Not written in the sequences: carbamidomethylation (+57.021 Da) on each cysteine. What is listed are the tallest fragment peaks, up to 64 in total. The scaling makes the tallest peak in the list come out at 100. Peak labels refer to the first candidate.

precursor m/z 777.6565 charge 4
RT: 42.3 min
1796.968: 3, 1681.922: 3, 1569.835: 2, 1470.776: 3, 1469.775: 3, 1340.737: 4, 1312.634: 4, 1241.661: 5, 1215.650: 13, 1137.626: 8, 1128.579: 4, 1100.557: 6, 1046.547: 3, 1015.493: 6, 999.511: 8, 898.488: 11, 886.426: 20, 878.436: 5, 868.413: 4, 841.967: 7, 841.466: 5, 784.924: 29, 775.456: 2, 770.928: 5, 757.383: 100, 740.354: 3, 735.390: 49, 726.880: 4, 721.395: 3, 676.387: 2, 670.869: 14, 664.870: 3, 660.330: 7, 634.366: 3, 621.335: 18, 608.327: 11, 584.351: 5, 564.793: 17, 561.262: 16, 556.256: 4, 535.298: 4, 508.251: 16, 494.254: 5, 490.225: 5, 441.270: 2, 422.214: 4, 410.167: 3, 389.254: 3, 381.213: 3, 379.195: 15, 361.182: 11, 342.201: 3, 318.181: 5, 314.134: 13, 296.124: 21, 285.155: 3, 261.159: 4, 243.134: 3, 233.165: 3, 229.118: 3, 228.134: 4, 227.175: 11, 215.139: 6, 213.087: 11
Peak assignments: 361.182 y_3 +GER | 490.225 y_4 +E | 561.262 y_5 +A | 660.330 y_6 +V | 757.383 y_7 +P | 379.195 y_7++ | 886.426 y_8 +E | 999.511 y_9 +L | 1100.557 y_10 +T | 1312.634 y_12 +PD | 285.155 b_3 +NGL | 422.214 b_4 +H | 535.298 b_5 +L | 634.366 b_6 +V | 878.436 b_8 +ED | 1015.493 b_9 +H | 508.251 b_9++ | 1128.579 b_10 +I | 564.793 b_10++ | 1241.661 b_11 +L | 621.335 b_11++ | 1340.737 b_12 +V | 670.869 b_12++ | 1469.775 b_13 +E | 735.390 b_13++ | 784.924 b_14++ +V | 1681.922 b_15 +I | 841.466 b_15++ | 898.488 b_16++ +N | 740.354 y_7-NH3 | 868.413 y_8-H2O | 726.880 b_13-NH3++ | 1046.547 b_19-NH3++ | 213.087 internal PD | 215.139 internal TL | 227.175 internal IL | 228.134 internal IN | 229.118 internal VE | 243.134 internal LE | 296.124 internal PDT-H2O | 314.134 internal PDT | 342.201 internal LVE | 441.270 internal LVEV | 556.256 internal PDTLE | 841.967 b_15++ iso1 | 1470.776 b_13 iso1
Best match: NGLHLVEDHILVEVINPDTLEPVAEGER, probability 99%
PTMs: none
Monoisotopic mass: 3106.5935 Da
Explained intensity: 86%
Backbone bonds with an ion: 21 of 27
Source protein: Phenylacetate--CoA ligase (Cthe_2792, A3DJ62)
Protein positions: 262-289
Precursor neutral mass: 3106.597 Da
Stretches of unproven order: N1-L3, E7-D8, P17-D18, G26-R28

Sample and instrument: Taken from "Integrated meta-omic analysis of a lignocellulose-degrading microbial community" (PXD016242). Recorded for this sample: organism: SEM1b microbial consortium (Ruminiclostridium thermocellum, Coprothermobacter proteolyticus, Methanothermobacter thermautotrophicus and others); material: cells from culture; medium: spruce cellulose medium; time: 13 h. Digestion was done with trypsin. For these measurements the instrument was Q Exactive and fragmentation was done by HCD.